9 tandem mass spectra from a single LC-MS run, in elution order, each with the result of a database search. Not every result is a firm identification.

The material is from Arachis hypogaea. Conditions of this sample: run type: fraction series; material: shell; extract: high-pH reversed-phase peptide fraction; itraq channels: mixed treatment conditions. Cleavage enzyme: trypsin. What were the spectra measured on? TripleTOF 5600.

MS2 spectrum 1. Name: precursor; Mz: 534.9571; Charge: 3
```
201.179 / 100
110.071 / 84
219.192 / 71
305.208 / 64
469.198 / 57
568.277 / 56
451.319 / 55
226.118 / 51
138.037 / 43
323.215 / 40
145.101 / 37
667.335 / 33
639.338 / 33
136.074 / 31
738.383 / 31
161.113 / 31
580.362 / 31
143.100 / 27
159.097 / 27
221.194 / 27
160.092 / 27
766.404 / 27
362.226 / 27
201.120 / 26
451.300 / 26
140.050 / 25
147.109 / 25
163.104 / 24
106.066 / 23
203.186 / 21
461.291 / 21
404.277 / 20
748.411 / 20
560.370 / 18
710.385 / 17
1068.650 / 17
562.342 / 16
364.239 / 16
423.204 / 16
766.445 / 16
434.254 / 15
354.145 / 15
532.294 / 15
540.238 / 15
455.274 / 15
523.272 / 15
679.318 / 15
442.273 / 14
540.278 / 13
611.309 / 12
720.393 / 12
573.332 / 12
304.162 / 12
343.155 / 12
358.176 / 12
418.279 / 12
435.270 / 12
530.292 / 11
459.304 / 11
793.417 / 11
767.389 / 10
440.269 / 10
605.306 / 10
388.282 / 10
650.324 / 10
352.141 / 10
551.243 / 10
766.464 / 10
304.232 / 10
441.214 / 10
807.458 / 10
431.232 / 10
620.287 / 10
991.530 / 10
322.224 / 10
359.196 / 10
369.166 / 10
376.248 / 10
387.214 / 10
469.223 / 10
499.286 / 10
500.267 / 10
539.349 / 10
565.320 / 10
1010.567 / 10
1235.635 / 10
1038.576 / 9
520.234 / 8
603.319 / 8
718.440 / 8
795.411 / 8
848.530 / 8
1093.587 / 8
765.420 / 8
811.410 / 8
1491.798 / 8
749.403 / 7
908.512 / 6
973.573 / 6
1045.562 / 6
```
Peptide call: unidentified

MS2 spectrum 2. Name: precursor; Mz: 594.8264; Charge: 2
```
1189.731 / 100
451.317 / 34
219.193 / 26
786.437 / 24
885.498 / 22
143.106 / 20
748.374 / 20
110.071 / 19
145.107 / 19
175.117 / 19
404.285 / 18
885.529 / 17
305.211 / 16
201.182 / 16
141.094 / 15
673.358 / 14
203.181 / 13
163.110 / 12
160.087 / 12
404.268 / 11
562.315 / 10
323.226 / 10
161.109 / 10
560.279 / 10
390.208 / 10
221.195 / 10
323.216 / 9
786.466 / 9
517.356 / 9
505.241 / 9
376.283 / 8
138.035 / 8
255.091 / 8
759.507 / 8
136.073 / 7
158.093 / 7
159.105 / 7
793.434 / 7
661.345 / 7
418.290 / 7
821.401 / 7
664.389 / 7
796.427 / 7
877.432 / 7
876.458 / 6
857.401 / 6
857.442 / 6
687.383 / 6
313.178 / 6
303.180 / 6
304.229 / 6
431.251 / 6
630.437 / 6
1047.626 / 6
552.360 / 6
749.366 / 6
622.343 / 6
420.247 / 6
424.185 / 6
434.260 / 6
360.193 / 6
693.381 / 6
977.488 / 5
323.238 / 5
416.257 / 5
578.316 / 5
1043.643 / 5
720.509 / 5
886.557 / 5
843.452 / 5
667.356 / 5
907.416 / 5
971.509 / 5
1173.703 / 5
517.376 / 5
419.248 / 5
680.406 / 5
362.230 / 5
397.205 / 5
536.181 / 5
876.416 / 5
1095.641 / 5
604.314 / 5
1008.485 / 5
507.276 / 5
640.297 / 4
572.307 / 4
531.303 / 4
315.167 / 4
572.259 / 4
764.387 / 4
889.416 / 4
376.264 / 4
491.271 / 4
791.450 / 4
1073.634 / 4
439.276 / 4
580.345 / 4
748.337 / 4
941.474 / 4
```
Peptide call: not identified

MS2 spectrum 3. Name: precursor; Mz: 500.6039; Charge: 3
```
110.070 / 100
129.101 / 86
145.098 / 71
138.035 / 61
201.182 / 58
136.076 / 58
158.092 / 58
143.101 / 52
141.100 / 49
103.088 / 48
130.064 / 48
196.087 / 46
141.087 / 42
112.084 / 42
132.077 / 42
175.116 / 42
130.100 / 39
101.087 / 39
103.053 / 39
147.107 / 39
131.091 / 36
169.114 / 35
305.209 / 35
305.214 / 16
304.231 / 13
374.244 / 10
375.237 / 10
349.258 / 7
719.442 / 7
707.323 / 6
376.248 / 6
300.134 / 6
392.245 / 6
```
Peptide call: none found

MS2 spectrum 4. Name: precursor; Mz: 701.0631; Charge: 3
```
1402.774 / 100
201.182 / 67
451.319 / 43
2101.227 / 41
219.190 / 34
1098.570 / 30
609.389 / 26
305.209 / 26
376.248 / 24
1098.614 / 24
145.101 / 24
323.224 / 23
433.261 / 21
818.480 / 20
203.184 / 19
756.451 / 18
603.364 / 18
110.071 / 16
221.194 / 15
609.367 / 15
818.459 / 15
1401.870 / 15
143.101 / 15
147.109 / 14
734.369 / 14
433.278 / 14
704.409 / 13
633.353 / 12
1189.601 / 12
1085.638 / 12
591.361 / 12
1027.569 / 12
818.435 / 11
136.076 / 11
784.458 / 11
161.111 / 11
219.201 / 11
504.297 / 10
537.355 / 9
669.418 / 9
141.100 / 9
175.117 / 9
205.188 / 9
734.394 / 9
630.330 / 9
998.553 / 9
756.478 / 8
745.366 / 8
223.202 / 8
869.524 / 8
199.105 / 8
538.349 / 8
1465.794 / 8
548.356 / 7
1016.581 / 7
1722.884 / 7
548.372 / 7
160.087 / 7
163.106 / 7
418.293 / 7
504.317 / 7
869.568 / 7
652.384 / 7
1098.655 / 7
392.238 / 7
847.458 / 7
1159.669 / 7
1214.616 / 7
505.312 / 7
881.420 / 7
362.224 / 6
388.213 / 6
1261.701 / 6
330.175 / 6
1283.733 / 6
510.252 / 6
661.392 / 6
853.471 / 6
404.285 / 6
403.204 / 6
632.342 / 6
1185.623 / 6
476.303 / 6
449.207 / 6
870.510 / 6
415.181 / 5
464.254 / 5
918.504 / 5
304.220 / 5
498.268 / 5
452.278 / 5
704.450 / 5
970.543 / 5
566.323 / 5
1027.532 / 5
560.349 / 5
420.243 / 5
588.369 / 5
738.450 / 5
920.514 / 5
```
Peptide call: (+304.21)-QAVTNPTNTLFGTK(+304.21) as its M+1 isotope, probability 0.80; else none of these, probability 0.20
Explained peaks:
- 451.319: y1 +K(+304.21)
- 609.389: y3 +GT
- 756.451: y4 +F
- 869.524: y5 +L
- 433.278: b1 +(+304.21)-Q
- 504.317: b2 +A
- 818.459: b5 +VTN
- 1016.581: b7 +PT
- 738.450: y4-H2O
- 633.353: y9-NH3²⁺
- 998.553: b7-H2O
- 1214.616: b9-NH3

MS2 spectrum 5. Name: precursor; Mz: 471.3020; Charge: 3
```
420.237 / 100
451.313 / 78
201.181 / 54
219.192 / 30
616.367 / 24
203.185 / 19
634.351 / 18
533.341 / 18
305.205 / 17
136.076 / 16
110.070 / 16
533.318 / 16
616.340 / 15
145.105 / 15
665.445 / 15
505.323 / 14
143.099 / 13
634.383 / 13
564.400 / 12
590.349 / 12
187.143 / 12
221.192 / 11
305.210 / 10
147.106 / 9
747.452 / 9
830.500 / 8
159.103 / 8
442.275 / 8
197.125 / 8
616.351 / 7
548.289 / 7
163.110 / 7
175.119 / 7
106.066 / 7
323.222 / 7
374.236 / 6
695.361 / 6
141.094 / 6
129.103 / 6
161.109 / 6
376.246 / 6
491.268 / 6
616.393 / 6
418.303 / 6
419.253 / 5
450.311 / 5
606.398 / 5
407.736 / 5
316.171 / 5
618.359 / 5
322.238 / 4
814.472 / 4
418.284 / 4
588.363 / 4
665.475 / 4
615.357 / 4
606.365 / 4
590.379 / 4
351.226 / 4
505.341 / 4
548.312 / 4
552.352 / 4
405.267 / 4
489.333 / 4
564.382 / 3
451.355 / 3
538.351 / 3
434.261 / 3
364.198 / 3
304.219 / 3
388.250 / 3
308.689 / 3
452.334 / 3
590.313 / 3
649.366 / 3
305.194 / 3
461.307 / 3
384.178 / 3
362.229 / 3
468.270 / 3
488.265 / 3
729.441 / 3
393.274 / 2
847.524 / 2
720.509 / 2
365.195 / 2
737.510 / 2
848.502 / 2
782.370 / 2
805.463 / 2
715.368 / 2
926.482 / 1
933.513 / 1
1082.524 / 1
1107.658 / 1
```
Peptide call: (+304.21)-DLTLTLK(+304.21), probability 0.30; else (+304.21)-DITLTLK(+304.21), probability 0.30; else (+304.21)-DLTITIK(+304.21), probability 0.30
Explained peaks for the first candidate:
- 451.313: y1 +K(+304.21)
- 564.400: y2 +L
- 665.445: y3 +T
- 420.237: b1 +(+304.21)-D
- 533.318: b2 +L
- 747.452: b4 +TL
- 848.502: b5 +T
- 616.367: b3-H2O
- 729.441: b4-H2O
- 830.500: b5-H2O
- 505.323: a2
- 606.365: a3
- 305.210: tag ion

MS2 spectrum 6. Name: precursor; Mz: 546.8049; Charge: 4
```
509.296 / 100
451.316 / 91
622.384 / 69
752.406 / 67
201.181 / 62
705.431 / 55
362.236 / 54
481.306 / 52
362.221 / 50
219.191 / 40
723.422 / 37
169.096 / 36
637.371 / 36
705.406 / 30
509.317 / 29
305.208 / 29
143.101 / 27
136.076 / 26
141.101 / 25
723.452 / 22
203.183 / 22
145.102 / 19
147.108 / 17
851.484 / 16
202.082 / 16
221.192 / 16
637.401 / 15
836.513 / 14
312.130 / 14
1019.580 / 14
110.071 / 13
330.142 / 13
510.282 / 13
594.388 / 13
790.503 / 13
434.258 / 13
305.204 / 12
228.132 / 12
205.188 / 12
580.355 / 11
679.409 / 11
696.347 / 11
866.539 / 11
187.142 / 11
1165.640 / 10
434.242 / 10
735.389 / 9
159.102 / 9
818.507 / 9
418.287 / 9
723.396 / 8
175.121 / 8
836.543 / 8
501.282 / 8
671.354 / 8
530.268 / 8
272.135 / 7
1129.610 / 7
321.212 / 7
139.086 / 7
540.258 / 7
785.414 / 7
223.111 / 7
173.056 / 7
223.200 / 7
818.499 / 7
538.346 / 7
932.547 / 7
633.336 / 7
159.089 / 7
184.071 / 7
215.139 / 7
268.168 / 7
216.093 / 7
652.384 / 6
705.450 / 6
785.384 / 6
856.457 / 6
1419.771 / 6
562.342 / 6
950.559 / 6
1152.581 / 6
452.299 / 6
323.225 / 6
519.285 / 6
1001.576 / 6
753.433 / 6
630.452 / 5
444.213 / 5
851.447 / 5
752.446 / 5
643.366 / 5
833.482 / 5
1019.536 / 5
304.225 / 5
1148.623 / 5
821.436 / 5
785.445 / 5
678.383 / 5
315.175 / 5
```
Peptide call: none found

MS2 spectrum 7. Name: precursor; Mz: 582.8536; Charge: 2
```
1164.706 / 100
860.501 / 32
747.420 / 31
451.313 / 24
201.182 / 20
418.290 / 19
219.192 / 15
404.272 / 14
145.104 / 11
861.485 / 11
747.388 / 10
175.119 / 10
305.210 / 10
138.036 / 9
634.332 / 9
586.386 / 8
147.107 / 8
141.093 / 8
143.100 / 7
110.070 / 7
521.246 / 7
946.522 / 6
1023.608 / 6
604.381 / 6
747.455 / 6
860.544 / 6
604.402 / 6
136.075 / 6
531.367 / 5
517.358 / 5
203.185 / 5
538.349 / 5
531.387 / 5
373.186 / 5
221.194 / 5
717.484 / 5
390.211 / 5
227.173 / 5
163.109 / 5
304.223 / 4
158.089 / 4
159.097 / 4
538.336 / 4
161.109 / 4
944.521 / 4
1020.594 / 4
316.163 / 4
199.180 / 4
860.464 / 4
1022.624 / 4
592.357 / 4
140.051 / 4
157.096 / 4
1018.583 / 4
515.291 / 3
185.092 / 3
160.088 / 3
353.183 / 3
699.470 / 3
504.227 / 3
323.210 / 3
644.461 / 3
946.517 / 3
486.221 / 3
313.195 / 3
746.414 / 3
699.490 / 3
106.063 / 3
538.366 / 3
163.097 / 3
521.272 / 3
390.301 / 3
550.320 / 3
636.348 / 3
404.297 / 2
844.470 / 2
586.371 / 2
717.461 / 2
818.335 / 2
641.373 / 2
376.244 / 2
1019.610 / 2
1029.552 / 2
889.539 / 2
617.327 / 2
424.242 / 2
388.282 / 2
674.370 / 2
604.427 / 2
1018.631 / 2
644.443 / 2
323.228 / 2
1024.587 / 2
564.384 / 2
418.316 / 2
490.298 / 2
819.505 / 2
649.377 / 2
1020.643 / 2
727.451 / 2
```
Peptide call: (+304.21)-ILIMGGTR, probability 0.85; else none of these, probability 0.15
Formula: C44[13C]7H93N14[15N]O13S | Explained intensity: 34% | Bond coverage: 6 of 7 | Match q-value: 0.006
Explained peaks:
- 175.119: y1 +R
- 390.211: y4 +GGT
- 521.246: y5 +M
- 634.332: y6 +I
- 747.420: y7 +L
- 418.290: b1 +(+304.21)-I
- 531.387: b2 +L
- 644.461: b3 +I
- 889.539: b6 +MGG
- 158.089: y1-NH3
- 316.163: y3-NH3
- 373.186: y4-NH3
- 504.227: y5-NH3
- 390.301: a1
- 1164.706: parent
- 305.210: tag ion

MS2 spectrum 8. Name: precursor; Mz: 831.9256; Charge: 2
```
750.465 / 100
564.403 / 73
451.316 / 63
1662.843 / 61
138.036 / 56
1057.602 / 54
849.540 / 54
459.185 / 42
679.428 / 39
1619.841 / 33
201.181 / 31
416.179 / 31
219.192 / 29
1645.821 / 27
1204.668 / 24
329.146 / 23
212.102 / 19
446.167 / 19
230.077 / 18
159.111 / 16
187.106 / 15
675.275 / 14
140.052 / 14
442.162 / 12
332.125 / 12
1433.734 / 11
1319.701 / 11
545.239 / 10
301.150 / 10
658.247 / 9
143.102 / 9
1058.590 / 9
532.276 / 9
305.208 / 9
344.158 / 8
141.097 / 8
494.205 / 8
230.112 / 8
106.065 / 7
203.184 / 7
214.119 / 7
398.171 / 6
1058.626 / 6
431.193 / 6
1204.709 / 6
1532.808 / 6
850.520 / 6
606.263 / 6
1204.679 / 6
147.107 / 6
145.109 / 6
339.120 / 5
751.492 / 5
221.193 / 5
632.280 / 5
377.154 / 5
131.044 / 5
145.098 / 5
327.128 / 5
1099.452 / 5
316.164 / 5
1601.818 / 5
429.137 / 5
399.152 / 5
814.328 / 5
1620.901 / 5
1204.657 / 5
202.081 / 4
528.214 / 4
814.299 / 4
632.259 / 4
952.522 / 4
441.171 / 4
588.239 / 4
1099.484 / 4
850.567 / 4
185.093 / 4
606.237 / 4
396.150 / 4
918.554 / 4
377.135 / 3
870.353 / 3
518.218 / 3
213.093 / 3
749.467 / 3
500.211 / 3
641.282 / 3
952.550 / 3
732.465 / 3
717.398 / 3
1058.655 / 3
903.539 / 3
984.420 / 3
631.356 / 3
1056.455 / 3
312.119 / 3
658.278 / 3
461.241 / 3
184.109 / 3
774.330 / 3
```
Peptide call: no confident match

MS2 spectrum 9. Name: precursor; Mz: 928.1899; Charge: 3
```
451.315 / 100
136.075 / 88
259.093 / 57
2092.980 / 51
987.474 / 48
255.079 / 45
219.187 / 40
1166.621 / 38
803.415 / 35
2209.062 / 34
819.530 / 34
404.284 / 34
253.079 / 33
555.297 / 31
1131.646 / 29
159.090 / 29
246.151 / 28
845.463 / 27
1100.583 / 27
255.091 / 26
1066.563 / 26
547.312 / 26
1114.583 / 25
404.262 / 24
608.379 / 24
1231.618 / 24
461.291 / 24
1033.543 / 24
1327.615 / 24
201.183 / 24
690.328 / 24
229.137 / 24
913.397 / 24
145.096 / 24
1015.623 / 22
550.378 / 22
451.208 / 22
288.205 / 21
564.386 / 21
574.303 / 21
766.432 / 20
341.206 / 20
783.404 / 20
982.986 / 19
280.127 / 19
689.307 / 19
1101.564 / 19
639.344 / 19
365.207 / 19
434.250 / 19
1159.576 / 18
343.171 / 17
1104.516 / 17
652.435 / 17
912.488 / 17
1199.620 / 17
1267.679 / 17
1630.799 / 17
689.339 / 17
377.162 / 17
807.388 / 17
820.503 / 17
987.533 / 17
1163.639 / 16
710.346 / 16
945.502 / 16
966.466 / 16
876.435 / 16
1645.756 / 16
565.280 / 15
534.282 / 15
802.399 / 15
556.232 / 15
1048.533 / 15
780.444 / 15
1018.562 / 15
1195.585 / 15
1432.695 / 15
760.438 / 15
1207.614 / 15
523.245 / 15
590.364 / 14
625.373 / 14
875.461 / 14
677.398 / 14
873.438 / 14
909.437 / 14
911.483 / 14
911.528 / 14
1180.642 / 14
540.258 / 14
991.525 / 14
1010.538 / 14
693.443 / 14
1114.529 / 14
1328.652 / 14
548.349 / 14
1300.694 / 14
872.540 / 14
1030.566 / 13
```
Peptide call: (+304.21)-WLYENGVTAVPK(+304.21)SYDK(+304.21), probability 0.25; else none of these, probability 0.75
Explained peaks:
- 451.315: y1 +K(+304.21)
- 365.207: y3²⁺ +YD
- 1010.538: b5
- 1166.621: b7 +GV
- 1267.679: b8 +T
- 1018.562: b13-H2O²⁺
- 1100.583: b14-NH3²⁺
- 136.075: immonium Y
- 159.090: immonium W